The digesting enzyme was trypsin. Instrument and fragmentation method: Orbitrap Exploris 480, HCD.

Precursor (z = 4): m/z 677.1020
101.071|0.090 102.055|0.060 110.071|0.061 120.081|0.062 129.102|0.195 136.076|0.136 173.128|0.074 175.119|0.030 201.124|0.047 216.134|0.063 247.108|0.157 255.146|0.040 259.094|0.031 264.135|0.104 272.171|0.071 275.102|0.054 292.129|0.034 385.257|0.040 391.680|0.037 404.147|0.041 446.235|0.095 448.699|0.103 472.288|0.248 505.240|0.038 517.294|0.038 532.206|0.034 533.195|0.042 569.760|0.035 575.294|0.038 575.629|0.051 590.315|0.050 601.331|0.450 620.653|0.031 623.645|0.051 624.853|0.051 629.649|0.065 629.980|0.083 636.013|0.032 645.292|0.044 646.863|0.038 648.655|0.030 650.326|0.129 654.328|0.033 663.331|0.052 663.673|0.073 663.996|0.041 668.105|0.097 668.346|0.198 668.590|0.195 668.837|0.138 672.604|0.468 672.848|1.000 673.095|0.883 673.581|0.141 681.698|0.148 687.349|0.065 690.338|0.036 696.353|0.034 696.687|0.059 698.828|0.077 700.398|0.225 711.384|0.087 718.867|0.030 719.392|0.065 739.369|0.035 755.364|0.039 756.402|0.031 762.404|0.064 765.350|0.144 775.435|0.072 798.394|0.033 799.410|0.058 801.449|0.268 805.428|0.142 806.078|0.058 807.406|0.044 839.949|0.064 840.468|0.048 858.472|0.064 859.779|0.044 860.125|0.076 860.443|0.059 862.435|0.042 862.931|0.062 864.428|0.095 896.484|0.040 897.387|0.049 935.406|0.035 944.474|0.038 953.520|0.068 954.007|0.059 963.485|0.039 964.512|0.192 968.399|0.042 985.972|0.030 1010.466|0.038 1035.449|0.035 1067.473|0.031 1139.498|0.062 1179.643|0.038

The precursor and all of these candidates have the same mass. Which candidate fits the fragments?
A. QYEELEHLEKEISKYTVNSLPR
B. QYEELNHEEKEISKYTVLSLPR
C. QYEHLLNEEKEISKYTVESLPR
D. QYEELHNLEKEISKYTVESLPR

D - QYEELHNLEKEISKYTVESLPR.

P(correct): 99%
Matched peaks: 175.119 -> y(1); 272.171 -> y(2); 385.257 -> y(3); 472.288 -> y(4); 601.331 -> y(5); 700.398 -> y(6); 801.449 -> y(7); 964.512 -> y(8); 1179.643 -> y(10); 590.315 -> y(10) 2+; 646.863 -> y(11) 2+; 711.384 -> y(12) 2+; 775.435 -> y(13) 2+; 517.294 -> y(13) 3+; 839.949 -> y(14) 2+; 896.484 -> y(15) 2+; 953.520 -> y(16) 2+; 636.013 -> y(16) 3+; 681.698 -> y(17) 3+; 719.392 -> y(18) 3+; 762.404 -> y(19) 3+; 805.428 -> y(20) 3+; 859.779 -> y(21) 3+; 292.129 -> b(2); 807.406 -> b(13) 2+; 255.146 -> y(2)-NH3; 275.102 -> b(2)-NH3; 404.147 -> b(3)-NH3; 532.206 -> b(4)-H2O; 533.195 -> b(4)-NH3; 645.292 -> b(5)-H2O; 391.680 -> b(6)-H2O 2+; 897.387 -> b(7)-NH3; 448.699 -> b(7)-H2O 2+; 1010.466 -> b(8)-NH3; 505.240 -> b(8)-H2O 2+; 1139.498 -> b(9)-NH3; 569.760 -> b(9)-H2O 2+; 698.828 -> b(11)-NH3 2+; 755.364 -> b(12)-NH3 2+; 798.394 -> b(13)-H2O 2+; 862.435 -> b(14)-H2O 2+; 862.931 -> b(14)-NH3 2+; 944.474 -> b(15)-NH3 2+; 101.071 -> a(1); 264.135 -> a(2); 672.604 -> prec-H2O 4+; 672.848 -> prec-NH3 4+; 173.128 -> IS-CO internal; 201.124 -> IS internal; 216.134 -> SK internal; 259.094 -> EE internal; 102.055 -> imm E; 110.071 -> imm H; 136.076 -> imm Y; 673.095 -> prec-NH3 4+ isotope